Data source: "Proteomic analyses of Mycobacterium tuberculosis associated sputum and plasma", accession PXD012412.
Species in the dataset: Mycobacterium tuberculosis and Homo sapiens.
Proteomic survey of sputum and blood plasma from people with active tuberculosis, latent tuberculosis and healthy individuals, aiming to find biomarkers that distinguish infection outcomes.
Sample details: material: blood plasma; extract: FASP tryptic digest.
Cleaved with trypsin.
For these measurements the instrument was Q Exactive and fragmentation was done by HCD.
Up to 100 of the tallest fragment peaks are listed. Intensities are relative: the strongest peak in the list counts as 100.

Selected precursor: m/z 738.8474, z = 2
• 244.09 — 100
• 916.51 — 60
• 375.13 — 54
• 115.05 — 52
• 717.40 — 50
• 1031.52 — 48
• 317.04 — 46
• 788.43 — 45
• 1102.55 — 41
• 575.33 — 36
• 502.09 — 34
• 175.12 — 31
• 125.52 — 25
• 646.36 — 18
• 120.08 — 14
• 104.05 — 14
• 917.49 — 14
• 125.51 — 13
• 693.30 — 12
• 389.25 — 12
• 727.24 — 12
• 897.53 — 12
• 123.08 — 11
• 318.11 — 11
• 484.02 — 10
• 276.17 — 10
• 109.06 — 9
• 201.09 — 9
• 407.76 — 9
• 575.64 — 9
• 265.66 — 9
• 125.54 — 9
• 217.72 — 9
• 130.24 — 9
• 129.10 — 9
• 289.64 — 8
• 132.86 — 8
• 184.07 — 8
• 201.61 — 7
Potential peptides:
#1 [Carbamyl]-AEMADQAAAWLTR (85%)
#2 something unlisted (15%)
Modifications: carbamylation on the N-terminus
Formula: C62H97N19O21S
Bond coverage: 12 of 12
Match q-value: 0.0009
Protein's organism: Homo sapiens
Observed mass: 1475.680 Da
Matched peaks: 104.05: imm M, 115.05: b1, 175.12: y1, 244.09: b2, 276.17: y2, 318.11: int. MAD, 375.13: b3, 389.25: y3, 575.33: y4, 646.36: y5, 717.40: y6, 788.43: y7, 916.51: y8, 1031.52: y9, 1102.55: y10